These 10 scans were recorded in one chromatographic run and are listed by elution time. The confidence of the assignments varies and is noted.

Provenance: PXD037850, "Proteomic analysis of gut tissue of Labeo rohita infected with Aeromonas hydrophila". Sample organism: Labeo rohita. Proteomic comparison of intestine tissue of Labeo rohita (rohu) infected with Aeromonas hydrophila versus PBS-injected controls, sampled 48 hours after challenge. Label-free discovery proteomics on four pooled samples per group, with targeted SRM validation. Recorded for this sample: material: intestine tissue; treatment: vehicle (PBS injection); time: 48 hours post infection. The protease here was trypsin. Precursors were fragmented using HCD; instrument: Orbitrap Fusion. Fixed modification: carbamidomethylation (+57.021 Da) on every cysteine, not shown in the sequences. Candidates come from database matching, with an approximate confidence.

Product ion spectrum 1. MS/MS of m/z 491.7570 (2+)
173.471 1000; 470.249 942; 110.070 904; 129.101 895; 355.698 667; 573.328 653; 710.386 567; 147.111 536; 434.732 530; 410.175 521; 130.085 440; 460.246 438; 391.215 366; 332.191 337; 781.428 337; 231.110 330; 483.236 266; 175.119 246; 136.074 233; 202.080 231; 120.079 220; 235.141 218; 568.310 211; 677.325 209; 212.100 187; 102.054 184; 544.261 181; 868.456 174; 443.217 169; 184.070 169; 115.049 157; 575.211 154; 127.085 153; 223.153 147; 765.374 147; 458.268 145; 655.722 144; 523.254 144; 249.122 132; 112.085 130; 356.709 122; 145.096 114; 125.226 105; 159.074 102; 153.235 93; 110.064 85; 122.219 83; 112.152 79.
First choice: unknown

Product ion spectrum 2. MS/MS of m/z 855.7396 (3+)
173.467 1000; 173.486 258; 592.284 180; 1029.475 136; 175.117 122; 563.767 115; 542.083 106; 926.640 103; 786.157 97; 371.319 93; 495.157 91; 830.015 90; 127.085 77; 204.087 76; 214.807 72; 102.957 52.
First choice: no reliable match

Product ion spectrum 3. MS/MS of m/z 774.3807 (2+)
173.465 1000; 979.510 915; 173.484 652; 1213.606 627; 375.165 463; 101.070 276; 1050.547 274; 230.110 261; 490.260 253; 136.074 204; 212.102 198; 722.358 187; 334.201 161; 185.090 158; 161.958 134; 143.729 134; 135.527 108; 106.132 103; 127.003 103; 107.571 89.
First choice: no reliable match

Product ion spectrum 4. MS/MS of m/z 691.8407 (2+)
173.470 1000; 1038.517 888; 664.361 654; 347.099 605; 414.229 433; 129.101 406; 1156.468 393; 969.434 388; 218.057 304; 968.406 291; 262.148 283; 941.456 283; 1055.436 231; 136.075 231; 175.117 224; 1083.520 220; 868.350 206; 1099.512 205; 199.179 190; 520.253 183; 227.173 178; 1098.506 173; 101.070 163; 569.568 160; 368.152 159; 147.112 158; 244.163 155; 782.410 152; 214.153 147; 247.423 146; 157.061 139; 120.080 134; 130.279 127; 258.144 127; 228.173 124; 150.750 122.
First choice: no confident match

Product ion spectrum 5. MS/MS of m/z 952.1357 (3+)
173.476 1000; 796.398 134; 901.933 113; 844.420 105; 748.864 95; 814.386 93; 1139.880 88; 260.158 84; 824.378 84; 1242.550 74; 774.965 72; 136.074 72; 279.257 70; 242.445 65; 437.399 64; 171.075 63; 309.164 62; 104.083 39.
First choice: none found

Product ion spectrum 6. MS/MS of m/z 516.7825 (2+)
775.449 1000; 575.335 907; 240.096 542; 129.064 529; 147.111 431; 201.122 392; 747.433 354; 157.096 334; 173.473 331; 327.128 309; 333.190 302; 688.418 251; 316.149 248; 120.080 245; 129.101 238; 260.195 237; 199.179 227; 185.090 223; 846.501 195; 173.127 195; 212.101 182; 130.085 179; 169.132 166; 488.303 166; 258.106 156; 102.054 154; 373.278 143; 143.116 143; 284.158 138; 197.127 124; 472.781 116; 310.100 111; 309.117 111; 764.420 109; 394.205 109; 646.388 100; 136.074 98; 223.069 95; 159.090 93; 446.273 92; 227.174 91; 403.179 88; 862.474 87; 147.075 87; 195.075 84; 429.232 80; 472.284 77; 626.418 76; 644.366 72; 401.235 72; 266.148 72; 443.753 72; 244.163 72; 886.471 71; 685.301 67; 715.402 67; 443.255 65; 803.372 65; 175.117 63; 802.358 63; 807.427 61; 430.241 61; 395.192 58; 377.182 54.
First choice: EQSLSDLLK (confident, 99%)
Chemical formula: C44H77N11O17
Error: +0.5 ppm
Fragment annotation:
a1: 102.054
y1-H2O: 129.101
y1-NH3: 130.085
y1: 147.111
b2-H2O: 240.096
b2: 258.106
y2: 260.195
LSD internal: 316.149
b3-H2O: 327.128
y3: 373.278
SLSD internal: 403.179
LSDL internal: 429.232
y8-H2O++: 443.255
y8-H2O++ isotope: 443.753
y4: 488.303
y5: 575.335
y6: 688.418
y7: 775.449

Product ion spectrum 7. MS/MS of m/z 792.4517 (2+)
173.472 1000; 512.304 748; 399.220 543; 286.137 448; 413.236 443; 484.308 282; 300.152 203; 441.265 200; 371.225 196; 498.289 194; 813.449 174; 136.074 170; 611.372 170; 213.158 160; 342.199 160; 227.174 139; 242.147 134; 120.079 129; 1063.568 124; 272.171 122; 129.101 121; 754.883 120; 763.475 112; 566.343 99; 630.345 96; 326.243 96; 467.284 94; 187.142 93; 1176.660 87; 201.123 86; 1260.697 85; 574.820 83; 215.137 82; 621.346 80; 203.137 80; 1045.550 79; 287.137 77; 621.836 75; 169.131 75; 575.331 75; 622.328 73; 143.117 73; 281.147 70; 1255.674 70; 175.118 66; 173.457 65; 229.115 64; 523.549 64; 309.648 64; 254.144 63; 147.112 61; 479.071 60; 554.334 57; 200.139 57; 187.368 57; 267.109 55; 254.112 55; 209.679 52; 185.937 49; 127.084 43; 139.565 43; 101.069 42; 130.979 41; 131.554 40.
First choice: no confident match

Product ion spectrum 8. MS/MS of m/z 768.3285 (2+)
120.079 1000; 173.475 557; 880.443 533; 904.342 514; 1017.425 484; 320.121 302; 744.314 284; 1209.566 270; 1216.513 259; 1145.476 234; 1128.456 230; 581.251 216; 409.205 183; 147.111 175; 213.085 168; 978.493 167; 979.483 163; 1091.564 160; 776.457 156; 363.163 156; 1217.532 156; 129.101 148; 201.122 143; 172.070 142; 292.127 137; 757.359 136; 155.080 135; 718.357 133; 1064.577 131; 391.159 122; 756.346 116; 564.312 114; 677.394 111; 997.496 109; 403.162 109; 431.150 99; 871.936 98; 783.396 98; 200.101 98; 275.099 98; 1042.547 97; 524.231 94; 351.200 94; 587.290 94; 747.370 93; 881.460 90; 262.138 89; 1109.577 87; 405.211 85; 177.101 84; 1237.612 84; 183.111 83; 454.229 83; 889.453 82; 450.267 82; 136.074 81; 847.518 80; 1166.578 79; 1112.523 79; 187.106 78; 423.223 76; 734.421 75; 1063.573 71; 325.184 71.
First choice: no reliable match

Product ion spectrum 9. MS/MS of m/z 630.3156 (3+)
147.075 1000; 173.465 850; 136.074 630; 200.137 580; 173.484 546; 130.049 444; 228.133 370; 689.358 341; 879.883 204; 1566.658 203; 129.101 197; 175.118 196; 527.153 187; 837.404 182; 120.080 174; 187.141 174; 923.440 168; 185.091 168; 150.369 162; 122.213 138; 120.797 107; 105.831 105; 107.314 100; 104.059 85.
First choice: no peptide assigned

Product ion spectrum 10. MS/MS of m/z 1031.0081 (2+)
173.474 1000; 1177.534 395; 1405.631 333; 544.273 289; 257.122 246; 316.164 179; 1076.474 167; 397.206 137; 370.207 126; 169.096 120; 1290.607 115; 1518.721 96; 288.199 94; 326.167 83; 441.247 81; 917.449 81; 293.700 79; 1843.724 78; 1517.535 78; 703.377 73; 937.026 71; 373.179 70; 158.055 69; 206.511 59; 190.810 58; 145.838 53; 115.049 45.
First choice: not identified